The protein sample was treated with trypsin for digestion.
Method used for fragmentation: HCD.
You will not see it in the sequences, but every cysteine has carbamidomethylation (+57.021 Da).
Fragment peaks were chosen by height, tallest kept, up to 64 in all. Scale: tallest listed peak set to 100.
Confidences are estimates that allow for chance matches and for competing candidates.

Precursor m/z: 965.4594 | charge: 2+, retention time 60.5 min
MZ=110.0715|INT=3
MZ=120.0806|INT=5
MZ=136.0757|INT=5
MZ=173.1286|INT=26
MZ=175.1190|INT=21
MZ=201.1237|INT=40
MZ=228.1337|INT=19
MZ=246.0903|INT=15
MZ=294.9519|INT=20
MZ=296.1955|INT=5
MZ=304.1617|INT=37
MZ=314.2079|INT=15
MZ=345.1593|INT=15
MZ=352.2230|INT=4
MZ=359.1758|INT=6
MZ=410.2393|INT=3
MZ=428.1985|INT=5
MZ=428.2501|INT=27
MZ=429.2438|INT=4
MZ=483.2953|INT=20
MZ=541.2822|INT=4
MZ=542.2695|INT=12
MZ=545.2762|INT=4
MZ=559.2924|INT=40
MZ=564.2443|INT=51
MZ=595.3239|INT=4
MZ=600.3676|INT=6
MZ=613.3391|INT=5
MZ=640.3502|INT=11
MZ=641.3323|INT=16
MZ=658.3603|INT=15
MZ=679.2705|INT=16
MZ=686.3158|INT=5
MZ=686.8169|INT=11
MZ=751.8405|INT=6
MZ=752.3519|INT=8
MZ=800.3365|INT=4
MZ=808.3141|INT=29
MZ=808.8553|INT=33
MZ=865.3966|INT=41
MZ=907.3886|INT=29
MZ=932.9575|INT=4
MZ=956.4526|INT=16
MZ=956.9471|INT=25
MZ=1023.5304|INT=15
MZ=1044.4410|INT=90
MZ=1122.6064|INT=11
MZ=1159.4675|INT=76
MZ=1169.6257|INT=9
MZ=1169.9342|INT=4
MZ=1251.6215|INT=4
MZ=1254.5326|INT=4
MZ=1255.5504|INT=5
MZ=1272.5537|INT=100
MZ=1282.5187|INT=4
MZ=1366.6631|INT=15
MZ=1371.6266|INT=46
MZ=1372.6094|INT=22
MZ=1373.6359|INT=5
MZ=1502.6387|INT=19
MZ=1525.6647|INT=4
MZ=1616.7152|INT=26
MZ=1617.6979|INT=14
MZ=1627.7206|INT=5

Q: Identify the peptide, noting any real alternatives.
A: SLINMVLDHVEDMEER - confident, 99%

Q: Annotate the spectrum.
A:
  175.1190 y(1)+
  304.1617 y(2)+
  564.2443 y(4)+
  679.2705 y(5)+
  808.3141 y(6)+
  907.3886 y(7)+
  1044.4410 y(8)+
  1159.4675 y(9)+
  1272.5537 y(10)+
  1371.6266 y(11)+
  686.3158 y(11)++
  751.8405 y(12)++
  1616.7152 y(13)+
  808.8553 y(13)++
  865.3966 y(14)++
  201.1237 b(2)+
  314.2079 b(3)+
  428.2501 b(4)+
  559.2924 b(5)+
  658.3603 b(6)+
  1023.5304 b(9)+
  1122.6064 b(10)+
  1366.6631 b(12)+
  1254.5326 y(10)-H2O+
  800.3365 y(13)-NH3++
  296.1955 b(3)-H2O+
  410.2393 b(4)-H2O+
  541.2822 b(5)-H2O+
  542.2695 b(5)-NH3+
  640.3502 b(6)-H2O+
  641.3323 b(6)-NH3+
  173.1286 a(2)+
  956.4526 precursor-H2O++
  956.9471 precursor-NH3++
  228.1337 internal IN
  246.0903 internal NM
  345.1593 internal NMV
  359.1758 internal INM
  110.0715 H immonium

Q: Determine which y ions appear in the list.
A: y1, y2, y4, y5, y6, y7, y8, y9, y10, y11, y12, y13 and y14.

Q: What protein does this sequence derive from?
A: DNA excision repair protein ERCC-6-like (ERCC6L, Q2NKX8), residues 1098 to 1113.

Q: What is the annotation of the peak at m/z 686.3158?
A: That peak, m/z 686.3158, is y(11)++: the last 11 residues (VLDHVEDMEER), charge 2+.

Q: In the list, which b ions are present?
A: b2, b3, b4, b5, b6, b9, b10 and b12.